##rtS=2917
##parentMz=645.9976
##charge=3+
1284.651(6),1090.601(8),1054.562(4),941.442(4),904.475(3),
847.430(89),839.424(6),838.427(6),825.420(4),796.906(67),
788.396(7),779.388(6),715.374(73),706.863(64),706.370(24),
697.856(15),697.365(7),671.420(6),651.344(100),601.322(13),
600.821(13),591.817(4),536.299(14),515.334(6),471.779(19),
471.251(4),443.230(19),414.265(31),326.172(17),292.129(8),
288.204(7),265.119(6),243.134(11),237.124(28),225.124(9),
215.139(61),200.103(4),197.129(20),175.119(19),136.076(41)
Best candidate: ELTYQTEEDRK(+27.99)NILR (45%) / ELTYQTEEDRK(+27.99)NLLR (45%)
Measured neutral mass: 1934.971 Da
Peak assignments, assuming the first:
Imm-Y	136.076
y1	175.119
a2	215.139
b2-H2O	225.124
int. TY-CO	237.124
b2	243.134
int. TY	265.119
y2	288.204
int. YQ	292.129
b3-H2O	326.172
y6^2	414.265
y7^2	471.779
y4	515.334
y8^2	536.299
y9-H2O^2	591.817
y9^2	600.821
y9^2 M+1	601.322
y10^2	651.344
y5	671.420
y11-H2O^2	706.370
y11-NH3^2	706.863
y11^2	715.374
y12-NH3^2	788.396
y12^2	796.906
y13-H2O^2	838.427
y13^2	847.430
y8-NH3	1054.562
y10-NH3	1284.651

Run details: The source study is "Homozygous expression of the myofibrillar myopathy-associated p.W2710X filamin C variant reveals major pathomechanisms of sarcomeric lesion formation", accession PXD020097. The sample originates from Mus musculus. Experimental condition: material: soleus muscle fiber sarcoplasm, laser-microdissected; extract: tryptic digest. Proteolysis was carried out with trypsin. Mass spectrometer: Q Exactive.